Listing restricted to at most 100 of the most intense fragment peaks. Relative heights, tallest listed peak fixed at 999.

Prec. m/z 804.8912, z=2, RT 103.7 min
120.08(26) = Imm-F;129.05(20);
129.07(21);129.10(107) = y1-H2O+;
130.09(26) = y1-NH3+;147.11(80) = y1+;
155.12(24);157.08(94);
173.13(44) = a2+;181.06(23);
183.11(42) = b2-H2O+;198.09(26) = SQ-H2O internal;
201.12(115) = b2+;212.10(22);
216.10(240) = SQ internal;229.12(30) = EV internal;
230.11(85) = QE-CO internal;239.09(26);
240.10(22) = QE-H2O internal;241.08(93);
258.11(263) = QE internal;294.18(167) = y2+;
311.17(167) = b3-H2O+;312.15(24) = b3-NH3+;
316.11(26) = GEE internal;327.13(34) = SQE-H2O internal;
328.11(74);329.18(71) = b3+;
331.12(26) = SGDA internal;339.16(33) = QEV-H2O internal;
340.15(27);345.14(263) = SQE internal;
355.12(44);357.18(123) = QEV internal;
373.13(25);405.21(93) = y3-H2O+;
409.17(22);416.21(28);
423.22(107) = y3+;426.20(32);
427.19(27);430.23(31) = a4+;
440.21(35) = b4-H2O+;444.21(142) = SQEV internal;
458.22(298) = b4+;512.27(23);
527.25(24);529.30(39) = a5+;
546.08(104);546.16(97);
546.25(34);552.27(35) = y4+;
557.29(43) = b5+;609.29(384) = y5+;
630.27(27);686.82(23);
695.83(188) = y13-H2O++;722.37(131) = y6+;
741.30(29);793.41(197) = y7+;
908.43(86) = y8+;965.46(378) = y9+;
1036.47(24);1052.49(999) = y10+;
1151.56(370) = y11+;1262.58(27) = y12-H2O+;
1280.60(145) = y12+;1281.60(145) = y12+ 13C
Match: ISQEVSGDALGEEFK
Chance of being right: 50%
Not ruled out: LSQEVSGDALGEEFK [50%]
The sequence fits with Ile and with Leu.

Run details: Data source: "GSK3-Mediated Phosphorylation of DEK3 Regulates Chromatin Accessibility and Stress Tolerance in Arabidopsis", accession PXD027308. Taxonomy: Arabidopsis thaliana. The sample: material: seedling nuclei; time: 10 days old; genotype: DEK3 T313A-GFP (phospho-null); treatment: GFP immunoprecipitation; extract: anti-GFP pull-down of cross-linked nuclear extract. The peptides come from proteins digested with trypsin. Peptides were fragmented with HCD and the spectra were recorded on Q Exactive.